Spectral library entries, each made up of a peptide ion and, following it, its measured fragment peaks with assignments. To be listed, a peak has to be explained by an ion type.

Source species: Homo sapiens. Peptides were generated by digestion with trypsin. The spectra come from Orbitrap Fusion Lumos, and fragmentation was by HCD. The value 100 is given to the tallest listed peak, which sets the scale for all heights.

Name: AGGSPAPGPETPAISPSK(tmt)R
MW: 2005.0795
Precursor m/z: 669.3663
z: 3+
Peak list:
141.102: 14 "internal-PA-CO" / 145.061: 4 "internal-GS" /
155.081: 17 "internal-PG" / 169.097: 16 "internal-PA" /
175.119: 16 "y1" / 186.086: 5 "b3" /
227.103: 11 "internal-PE" / 230.170: 16 "intact tag" /
255.109: 10 "b4-H2O" / 256.129: 6 "internal-SPA" /
273.120: 7 "b4" / 284.124: 7 "internal-GPE" /
299.136: 5 "internal-GGSP" / 310.138: 9 "internal-PET-H2O" /
328.150: 11 "internal-PET" / 352.161: 6 "b5-H2O" /
353.185: 5 "internal-SPAP" / 370.171: 9 "b5" /
381.177: 10 "internal-PGPE" / 402.250: 5 "y5++" /
423.197: 9 "b6-H2O" / 441.209: 6 "b6" /
482.223: 5 "internal-PGPET" / 542.838: 66 "y8++" /
593.361: 44 "y9++" / 648.874: 5 "y10-H2O++" /
657.881: 12 "y10++" / 699.437: 6 "y4-NH3" /
706.409: 60 "y11++" / 716.463: 10 "y4" /
725.918: 10 "y12-H2O++" / 734.920: 67 "y12++" /
774.446: 6 "y13-H2O++" / 783.446: 100 "y13++" /
786.461: 7 "y5-NH3" / 803.494: 15 "y5" /
818.966: 17 "y14++" / 987.609: 9 "y7" /
1067.646: 9 "y8-NH3" / 1084.665: 68 "y8" /
1185.717: 14 "y9"
Confidence: 99%

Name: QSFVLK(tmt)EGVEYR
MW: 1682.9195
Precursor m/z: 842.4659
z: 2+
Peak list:
120.080: 19 "imm F" / 158.092: 11 "y1-NH3" /
175.118: 32 "y1" / 198.087: 9 "b2-H2O" /
216.097: 16 "b2" / 230.169: 79 "intact tag" /
321.156: 10 "y2-NH3" / 338.182: 66 "y2" /
345.154: 12 "b3-H2O" / 363.165: 17 "b3" /
444.224: 7 "b4-H2O" / 445.206: 6 "b4-NH3" /
566.286: 6 "y4" / 611.849: 10 "y8++" /
623.314: 37 "y5" / 734.923: 14 "y10++" /
752.359: 21 "y6" / 778.434: 20 "y11++" /
833.456: 81 "precursor-H2O++" / 833.954: 100 "precursor-NH3++" /
932.584: 7 "b6" / 1061.630: 11 "b7" /
1092.584: 8 "y7-NH3" / 1101.614: 7 "b8-NH3" /
1109.619: 21 "y7" / 1205.689: 8 "y8-NH3" /
1222.701: 22 "y8" / 1321.759: 11 "y9" /
1329.725: 7 "b10-NH3" / 1346.767: 15 "b10" /
1468.828: 9 "y10"
Confidence: 99%

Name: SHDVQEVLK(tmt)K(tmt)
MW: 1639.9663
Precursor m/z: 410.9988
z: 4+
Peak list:
110.071: 47 "imm H" / 225.098: 32 "b2" /
230.170: 100 "intact tag" / 340.126: 41 "b3" /
367.271: 36 "y2++" / 376.277: 67 "y1" /
423.814: 76 "y3++" / 439.194: 20 "b4" /
473.345: 30 "y4++" / 567.256: 12 "b5" /
679.271: 7 "b6-NH3" / 696.302: 7 "b6"
Confidence: 99%

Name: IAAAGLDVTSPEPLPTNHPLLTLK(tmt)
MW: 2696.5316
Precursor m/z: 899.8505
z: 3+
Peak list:
110.071: 28 "imm H" / 115.086: 4 "internal-AA-CO" /
143.081: 4 "internal-AA" / 143.118: 5 "internal-GL-CO" /
157.133: 13 "a2" / 171.113: 3 "internal-GL" /
183.148: 14 "internal-PL-CO" / 185.090: 3 "internal-SP" /
185.128: 23 "b2" / 187.108: 6 "internal-DV-CO" /
199.107: 10 "internal-PT" / 200.103: 6 "internal-AAG" /
211.143: 12 "internal-PL" / 215.101: 4 "internal-DV" /
227.102: 21 "internal-PE" / 230.169: 20 "intact tag" /
242.150: 5 "internal-AGL" / 256.165: 20 "b3" /
271.140: 8 "internal-AAAG" / 286.140: 12 "internal-GLD" /
295.139: 3 "internal-PTN-H2O" / 313.150: 8 "internal-PTN" /
313.188: 9 "internal-AAGL" / 314.133: 4 "internal-SPE" /
324.155: 9 "internal-PEP" / 324.225: 3 "internal-PLL" /
356.229: 10 "a5" / 357.176: 13 "internal-AGLD" /
376.275: 32 "y1" / 384.223: 11 "b5" /
400.275: 6 "y5-NH3++" / 409.246: 4 "internal-PLPT" /
437.239: 7 "internal-PEPL" / 450.210: 14 "internal-PTNH" /
489.359: 14 "y2" / 516.846: 4 "y7-H2O++" /
590.407: 20 "y3" / 612.332: 4 "b7" /
660.349: 9 "internal-PLPTNH" / 673.409: 6 "y10-NH3++" /
681.918: 35 "y10++" / 703.491: 18 "y4" /
786.986: 20 "y12++" / 787.486: 22 "y12++ isotope" /
816.574: 7 "y5" / 913.627: 100 "y6" /
943.549: 4 "y15++" / 944.055: 10 "y15++ isotope" /
994.075: 5 "y16++" / 994.576: 9 "y16++ isotope" /
1050.681: 8 "y7" / 1362.826: 25 "y10" /
1572.968: 4 "y12"
Confidence: 99%

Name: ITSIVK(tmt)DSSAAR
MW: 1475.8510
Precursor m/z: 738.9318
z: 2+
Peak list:
158.092: 6 "y1-NH3" / 175.118: 42 "y1" /
187.143: 13 "a2" / 197.128: 9 "b2-H2O" /
215.139: 9 "b2" / 229.128: 8 "y2-NH3" /
230.169: 37 "intact tag" / 246.154: 5 "y2" /
284.160: 30 "b3-H2O" / 397.243: 7 "b4-H2O" /
401.240: 3 "internal-TSIV" / 404.225: 5 "y4" /
473.248: 7 "y5-H2O" / 474.224: 4 "y5-NH3" /
482.273: 6 "y7++" / 491.257: 100 "y5" /
531.808: 10 "y8++" / 572.360: 5 "internal-VK(tmt)D" /
588.349: 14 "y9++" / 606.286: 10 "y6" /
622.859: 7 "y10-H2O++" / 631.866: 34 "y10++" /
673.386: 7 "y11-H2O++" / 682.390: 53 "y11++" /
729.927: 43 "precursor-H2O++" / 730.416: 9 "precursor-NH3++" /
871.578: 12 "b6" / 946.518: 7 "y7-NH3" /
963.538: 23 "y7" / 986.607: 49 "b7" /
1045.586: 11 "y8-NH3" / 1062.608: 22 "y8" /
1142.654: 4 "b9-H2O" / 1160.663: 8 "b9" /
1175.694: 8 "y9" / 1203.713: 5 "a10" /
1231.706: 11 "b10" / 1245.686: 6 "y10-NH3" /
1262.721: 20 "y10" / 1284.724: 4 "b11-H2O" /
1363.759: 9 "y11"
Confidence: 99%